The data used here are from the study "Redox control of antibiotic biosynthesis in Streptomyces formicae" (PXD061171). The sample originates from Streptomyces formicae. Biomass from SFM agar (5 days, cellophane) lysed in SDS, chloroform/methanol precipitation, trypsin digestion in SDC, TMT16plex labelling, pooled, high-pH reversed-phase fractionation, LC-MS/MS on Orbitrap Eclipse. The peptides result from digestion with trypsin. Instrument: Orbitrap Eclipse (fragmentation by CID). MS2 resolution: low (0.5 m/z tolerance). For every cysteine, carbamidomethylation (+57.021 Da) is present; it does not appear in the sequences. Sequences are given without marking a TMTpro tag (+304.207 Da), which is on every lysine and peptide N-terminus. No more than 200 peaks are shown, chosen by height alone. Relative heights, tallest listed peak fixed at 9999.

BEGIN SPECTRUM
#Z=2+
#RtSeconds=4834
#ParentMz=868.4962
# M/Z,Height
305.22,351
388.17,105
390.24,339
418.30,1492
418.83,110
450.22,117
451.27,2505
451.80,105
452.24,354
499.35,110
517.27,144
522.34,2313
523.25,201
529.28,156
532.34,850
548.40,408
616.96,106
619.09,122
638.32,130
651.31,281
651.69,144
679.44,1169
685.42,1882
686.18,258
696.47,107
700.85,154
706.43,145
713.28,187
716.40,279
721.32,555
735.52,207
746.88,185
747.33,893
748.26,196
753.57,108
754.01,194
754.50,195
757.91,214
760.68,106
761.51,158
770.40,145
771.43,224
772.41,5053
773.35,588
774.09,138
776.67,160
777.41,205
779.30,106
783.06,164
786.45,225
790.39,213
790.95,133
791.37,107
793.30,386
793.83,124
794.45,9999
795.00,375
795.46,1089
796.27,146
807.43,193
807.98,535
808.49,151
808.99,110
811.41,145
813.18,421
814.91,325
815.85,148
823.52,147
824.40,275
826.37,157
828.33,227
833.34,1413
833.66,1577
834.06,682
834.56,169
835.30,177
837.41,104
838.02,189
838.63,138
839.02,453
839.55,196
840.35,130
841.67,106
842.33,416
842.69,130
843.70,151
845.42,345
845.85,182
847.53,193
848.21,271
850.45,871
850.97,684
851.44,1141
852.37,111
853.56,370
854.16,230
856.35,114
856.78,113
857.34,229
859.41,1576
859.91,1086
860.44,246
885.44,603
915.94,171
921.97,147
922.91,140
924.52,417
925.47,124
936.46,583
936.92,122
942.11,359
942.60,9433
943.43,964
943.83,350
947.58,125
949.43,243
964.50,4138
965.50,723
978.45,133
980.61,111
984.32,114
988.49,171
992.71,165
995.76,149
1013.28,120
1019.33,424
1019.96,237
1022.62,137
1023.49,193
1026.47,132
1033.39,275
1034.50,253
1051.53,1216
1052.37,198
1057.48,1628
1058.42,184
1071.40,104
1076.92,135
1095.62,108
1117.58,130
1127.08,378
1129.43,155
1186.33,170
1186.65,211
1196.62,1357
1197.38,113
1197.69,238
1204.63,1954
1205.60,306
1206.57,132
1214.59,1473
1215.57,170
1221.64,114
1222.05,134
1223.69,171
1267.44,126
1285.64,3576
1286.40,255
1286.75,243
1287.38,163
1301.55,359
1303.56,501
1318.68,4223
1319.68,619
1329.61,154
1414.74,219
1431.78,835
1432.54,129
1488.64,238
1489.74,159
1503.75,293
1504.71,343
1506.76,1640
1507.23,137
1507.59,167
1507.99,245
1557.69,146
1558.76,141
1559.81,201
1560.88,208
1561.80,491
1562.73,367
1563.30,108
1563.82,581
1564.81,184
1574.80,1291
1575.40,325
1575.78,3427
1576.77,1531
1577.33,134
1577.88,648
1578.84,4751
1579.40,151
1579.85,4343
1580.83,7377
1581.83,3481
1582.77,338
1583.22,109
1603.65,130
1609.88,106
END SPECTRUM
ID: LNFDGISYAK (confidence 99%)
Modifications: only the fixed ones | Cleavages seen: 9 of 9 | Precursor neutral mass: 1734.978 Da | Peptide ends: one end was not made by the enzyme | Residues the ladder does not order: none
What each peak is: 451.27 = y1, 522.34 = y2, 685.42 = y3, 772.41 = y4, 885.44 = y5, 942.60 = y6, 1057.48 = y7, 1204.63 = y8, 1318.68 = y9, 418.30 = b1, 532.34 = b2, 679.44 = b3, 794.45 = b4, 851.44 = b5, 964.50 = b6, 1051.53 = b7, 1214.59 = b8, 1285.64 = b9, 924.52 = y6-H2O, 1301.55 = y9-NH3, 777.41 = b4-NH3, 833.34 = b5-H2O, 1196.62 = b8-H2O, 390.24 = a1, 859.41 = precursor-H2O++, 523.25 = y2 isotope, 773.35 = y4 isotope, 852.37 = b5 isotope, 943.43 = y6 isotope, 965.50 = b6 isotope, 1052.37 = b7 isotope, 1058.42 = y7 isotope, 1205.60 = y8 isotope, 1215.57 = b8 isotope, 1319.68 = y9 isotope